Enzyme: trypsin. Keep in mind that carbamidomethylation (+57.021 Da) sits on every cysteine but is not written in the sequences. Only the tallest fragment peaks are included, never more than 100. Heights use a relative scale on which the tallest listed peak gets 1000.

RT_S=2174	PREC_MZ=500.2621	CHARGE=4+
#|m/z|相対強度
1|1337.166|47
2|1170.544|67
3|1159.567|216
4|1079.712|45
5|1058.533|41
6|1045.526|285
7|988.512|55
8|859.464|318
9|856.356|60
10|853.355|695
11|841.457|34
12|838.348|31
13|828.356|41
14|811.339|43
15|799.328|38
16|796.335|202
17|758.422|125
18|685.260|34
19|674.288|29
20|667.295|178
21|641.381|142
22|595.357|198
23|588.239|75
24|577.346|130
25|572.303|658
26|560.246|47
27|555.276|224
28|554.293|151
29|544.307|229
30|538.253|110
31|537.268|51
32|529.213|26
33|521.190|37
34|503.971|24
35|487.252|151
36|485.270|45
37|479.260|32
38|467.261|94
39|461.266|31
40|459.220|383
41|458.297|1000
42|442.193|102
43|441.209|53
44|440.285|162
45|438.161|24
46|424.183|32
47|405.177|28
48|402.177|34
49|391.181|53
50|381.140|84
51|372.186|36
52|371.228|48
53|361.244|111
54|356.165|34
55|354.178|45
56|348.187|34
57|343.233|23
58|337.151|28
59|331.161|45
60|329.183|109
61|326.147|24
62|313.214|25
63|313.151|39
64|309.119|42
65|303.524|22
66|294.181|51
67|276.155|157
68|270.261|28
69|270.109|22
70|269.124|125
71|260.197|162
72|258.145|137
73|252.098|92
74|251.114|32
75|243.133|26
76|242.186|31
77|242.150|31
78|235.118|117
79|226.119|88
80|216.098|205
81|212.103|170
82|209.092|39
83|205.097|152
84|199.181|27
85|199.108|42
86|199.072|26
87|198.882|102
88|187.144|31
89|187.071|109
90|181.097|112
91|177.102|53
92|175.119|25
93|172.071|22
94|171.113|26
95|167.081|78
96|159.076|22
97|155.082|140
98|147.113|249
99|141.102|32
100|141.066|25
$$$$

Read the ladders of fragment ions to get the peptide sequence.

The precursor at m/z 500.2621, charge 4+, has a neutral mass of 1997.019 Da.

y series, C-terminal end first, starting from the mass of water plus a proton (19.018):
y1 147.113: +128.095 = K
y2 260.197: +113.084 = L/I
y3 361.244: +101.047 = T
y4 458.297: +97.053 = P
y5 595.357: +137.060 = H
y6 758.422: +163.065 = Y
y7 859.464: +101.042 = T
y8 988.512: +129.048 = E
y9 1045.526: +57.014 = G
y10 1159.567: +114.041 = N
Remaining mass between the last y ion and MH+: 838.46 = an unresolved gap

b ladder (N-terminus first), start = proton (1.007):
b? 331.161: +330.154 = an unresolved gap
b? 459.220: +128.059 = Q
b? 572.303: +113.083 = L/I

The complement of y 1159.567 lies 267.16 from b 572.303: an unresolved gap

That gives [330.154 Da]QL[267.16 Da]NGETYHPTLK; these steps do not settle the rest. L is written for L/I.

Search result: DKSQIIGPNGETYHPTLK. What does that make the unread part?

The gap of 330.154 is DKS, calculated 330.154.
The gap of 267.16 is IGP, calculated 267.158.
Whole peptide: calculated 1997.022 Da, measured 1997.019.

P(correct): 0.99
Ion assignments: 147.11 [y1] | 155.08 [int(GP)] | 159.08 [int(GE-CO)] | 171.11 [int(IG)] | 172.07 [int(NG)] | 181.10 [int(PT-H2O)] | 187.07 [int(GE)] | 199.11 [int(PT)] | 212.10 [int(PN)] | 216.10 [int(SQ)] | 226.12 [b2-H2O] | 235.12 [int(HP)] | 242.15 [int(QI)] | 242.19 [y2-H2O] | 260.20 [y2] | 269.12 [int(GPN)] | 313.15 [b3-H2O] | 326.15 [int(GPNG)] | 329.18 [int(SQI)] | 331.16 [b3] | 343.23 [y3-H2O] | 361.24 [y3] | 402.18 [int(TYH)] | 440.29 [y4-H2O] | 441.21 [b4-H2O] | 442.19 [b4-NH3] | 458.30 [y4] | 459.22 [b4] | 544.31 [a5] | 554.29 [b5-H2O] | 555.28 [b5-NH3] | 572.30 [b5] | 577.35 [y5-H2O] | 595.36 [y5] | 758.42 [y6] | 841.46 [y7-H2O] | 859.46 [y7] | 988.51 [y8] | 1045.53 [y9] | 1159.57 [y10]
Probably co-isolated: FGEEFDEK, 2+, precursor 500.72. Ions: 205.10 [b2] | 276.16 [y2] | 391.18 [y3] | 538.25 [y4] | 667.30 [y5] | 796.34 [y6] | 853.36 [y7]